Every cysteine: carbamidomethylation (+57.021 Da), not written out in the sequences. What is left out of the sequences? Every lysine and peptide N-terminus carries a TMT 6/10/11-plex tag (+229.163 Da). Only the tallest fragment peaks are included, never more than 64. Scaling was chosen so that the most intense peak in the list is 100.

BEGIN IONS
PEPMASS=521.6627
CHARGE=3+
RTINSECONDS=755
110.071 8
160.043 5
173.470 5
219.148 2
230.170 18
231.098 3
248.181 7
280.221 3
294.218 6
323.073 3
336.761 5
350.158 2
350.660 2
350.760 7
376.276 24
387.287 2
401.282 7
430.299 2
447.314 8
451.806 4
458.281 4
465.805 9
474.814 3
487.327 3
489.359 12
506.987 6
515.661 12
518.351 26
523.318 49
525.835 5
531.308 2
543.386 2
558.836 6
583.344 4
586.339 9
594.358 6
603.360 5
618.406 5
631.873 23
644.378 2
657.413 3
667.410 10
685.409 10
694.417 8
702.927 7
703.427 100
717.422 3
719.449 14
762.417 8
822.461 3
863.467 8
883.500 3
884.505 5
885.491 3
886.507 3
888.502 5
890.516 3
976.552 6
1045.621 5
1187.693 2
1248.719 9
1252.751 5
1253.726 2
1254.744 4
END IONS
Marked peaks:
cleaved tag 230.17
b1^2 294.22
b2^2 350.76
y1 376.28
b3^2 401.28
y2 447.31
b4^2 465.81
precursor-18^3 515.66
y3 518.35
b5^2 523.32
b6^2 558.84
b7^2 594.36
y5 762.42
y6 863.47
y7 976.55
b5 1045.62
Best hit: KLTEDAAK
Probability: 99%
Precursor mass error: +0.9 ppm
Matched intensity: 38%
Cleavages seen: 7 of 7
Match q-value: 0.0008
Precursor neutral mass: 1561.966 Da

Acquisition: Taxon: Chlamydomonas reinhardtii. Sample conditions: material: extracellular vesicles from culture medium. The proteins underwent trypsin digestion. The spectra come from Orbitrap Fusion, and fragmentation was by HCD.